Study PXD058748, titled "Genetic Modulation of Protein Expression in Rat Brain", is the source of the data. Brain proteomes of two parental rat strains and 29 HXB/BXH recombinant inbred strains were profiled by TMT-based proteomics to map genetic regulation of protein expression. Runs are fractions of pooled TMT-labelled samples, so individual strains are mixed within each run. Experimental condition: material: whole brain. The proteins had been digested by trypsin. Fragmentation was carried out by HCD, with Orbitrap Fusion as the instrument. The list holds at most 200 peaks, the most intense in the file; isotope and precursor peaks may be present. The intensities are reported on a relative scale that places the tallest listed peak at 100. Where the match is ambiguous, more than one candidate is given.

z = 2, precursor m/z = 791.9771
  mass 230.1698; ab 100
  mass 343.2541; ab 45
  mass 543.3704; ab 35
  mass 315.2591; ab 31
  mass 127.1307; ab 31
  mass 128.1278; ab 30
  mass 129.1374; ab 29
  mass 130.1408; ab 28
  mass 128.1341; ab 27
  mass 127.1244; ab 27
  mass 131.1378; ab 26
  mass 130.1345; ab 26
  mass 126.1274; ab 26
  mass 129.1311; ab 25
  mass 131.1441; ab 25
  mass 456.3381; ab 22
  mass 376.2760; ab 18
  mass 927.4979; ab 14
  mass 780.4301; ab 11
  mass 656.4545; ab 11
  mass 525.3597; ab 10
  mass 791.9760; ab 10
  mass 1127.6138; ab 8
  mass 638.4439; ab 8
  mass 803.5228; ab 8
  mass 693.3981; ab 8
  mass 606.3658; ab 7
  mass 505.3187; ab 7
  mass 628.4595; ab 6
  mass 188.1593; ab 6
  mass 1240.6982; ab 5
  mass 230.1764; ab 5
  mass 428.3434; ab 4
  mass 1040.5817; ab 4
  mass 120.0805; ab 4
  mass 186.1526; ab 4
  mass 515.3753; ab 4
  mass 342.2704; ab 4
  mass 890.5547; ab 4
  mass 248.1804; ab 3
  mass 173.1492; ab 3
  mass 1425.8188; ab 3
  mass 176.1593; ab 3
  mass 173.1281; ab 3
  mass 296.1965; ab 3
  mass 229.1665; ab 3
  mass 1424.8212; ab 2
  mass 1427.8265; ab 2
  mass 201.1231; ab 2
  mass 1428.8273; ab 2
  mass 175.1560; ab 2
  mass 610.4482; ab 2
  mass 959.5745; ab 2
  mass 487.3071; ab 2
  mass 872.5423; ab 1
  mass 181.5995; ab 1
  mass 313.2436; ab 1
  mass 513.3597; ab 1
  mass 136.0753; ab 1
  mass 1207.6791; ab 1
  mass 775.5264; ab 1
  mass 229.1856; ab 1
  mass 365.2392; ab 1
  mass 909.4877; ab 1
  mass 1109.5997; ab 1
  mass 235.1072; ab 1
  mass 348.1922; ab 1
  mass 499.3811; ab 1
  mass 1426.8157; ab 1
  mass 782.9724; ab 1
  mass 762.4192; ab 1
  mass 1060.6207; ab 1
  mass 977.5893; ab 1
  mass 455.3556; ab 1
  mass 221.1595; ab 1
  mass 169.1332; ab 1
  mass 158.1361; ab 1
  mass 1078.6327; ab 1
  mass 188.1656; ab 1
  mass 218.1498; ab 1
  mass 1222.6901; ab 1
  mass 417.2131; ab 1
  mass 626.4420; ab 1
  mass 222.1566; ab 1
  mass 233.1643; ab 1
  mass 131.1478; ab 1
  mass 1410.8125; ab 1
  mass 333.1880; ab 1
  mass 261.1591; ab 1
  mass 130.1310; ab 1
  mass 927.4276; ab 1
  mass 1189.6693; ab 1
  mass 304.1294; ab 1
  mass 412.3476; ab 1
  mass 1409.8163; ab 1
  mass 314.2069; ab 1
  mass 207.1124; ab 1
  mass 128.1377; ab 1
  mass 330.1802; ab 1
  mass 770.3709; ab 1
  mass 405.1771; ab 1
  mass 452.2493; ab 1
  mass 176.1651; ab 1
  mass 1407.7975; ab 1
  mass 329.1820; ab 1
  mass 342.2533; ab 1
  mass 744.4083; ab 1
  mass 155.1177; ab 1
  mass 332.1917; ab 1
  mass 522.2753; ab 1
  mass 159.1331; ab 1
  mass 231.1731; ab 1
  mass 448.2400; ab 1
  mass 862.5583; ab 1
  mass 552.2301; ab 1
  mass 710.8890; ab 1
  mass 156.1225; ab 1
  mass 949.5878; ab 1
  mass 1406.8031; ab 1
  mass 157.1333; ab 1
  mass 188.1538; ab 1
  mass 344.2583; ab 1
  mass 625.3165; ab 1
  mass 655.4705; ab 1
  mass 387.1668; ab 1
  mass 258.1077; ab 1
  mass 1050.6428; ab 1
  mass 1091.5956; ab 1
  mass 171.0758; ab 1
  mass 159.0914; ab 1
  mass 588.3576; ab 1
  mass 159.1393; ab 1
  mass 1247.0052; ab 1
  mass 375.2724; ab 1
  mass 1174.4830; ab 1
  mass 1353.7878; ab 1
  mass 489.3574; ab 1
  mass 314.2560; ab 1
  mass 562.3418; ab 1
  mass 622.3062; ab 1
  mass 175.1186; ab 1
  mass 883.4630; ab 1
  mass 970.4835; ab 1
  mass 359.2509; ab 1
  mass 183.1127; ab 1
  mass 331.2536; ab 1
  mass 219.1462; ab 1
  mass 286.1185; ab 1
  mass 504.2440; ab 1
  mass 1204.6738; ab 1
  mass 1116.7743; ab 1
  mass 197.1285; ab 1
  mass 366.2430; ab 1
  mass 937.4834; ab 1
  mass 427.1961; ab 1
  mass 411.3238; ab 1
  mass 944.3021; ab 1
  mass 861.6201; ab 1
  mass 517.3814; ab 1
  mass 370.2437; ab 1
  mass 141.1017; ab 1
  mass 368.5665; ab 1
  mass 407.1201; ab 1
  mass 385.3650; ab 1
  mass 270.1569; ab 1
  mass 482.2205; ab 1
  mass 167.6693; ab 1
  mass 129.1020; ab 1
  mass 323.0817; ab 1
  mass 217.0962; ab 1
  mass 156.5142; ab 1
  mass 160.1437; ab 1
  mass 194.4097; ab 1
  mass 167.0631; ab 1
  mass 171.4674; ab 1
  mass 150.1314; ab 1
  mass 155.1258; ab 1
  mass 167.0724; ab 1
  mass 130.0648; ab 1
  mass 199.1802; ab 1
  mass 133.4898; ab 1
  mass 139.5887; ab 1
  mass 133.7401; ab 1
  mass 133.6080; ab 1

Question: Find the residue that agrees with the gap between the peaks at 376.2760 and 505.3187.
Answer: For a gap of 129.0427, the match is glutamate (E), with residue mass 129.0426.

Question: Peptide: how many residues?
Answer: 10 residues.

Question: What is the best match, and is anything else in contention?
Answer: [+229.1629]-IISIFSSTEK[+229.1629] - 99%

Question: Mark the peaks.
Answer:
immonium F	120.0805
reporter ion	126.1274
reporter ion	127.1244
reporter ion	127.1307
reporter ion	128.1278
reporter ion	128.1341
reporter ion	128.1377
reporter ion	129.1311
reporter ion	129.1374
reporter ion	130.1310
reporter ion	130.1345
reporter ion	130.1408
reporter ion	131.1378
reporter ion	131.1441
reporter ion	131.1478
internal-IS-28	173.1281
internal-IS-18	183.1127
internal-IS	201.1231
internal-FS-28	207.1124
internal-FS-18	217.0962
cleaved tag	230.1698
cleaved tag M+1	231.1731
internal-IF-28	233.1643
internal-FS	235.1072
internal-IF	261.1591
internal-ISI-18	296.1965
internal-ISI	314.2069
a1	315.2591
internal-SIF-18	330.1802
b1	343.2541
b1 M+1	344.2583
internal-SIF	348.1922
y1-17	359.2509
y1	376.2760
a2	428.3434
b2	456.3381
y2-18	487.3071
y2	505.3187
a3	515.3753
b3-18	525.3597
b3	543.3704
y3-18	588.3576
y3	606.3658
a4	628.4595
b4-18	638.4439
b4	656.4545
y4	693.3981
y5-18	762.4192
a5	775.5264
y5	780.4301
p-18^2+	782.9724
p^2+	791.9760
b5	803.5228
a6	862.5583
b6-18	872.5423
b6	890.5547
y6-18	909.4877
y6	927.4979
a7	949.5878
b7-18	959.5745
b7	977.5893
y7	1040.5817
a8	1050.6428
b8-18	1060.6207
b8	1078.6327
y8-18	1109.5997
y8	1127.6138
b9-18	1189.6693
b9	1207.6791
y9-18	1222.6901
y9	1240.6982

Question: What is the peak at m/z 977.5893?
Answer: At m/z 977.5893: b7, corresponding to the first 7 residues (IISIFSS), charge 1+.

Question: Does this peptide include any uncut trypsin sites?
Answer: There are none.

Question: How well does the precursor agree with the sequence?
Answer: The theoretical value, m/z 791.9765, yields a relative error of +0.8 ppm.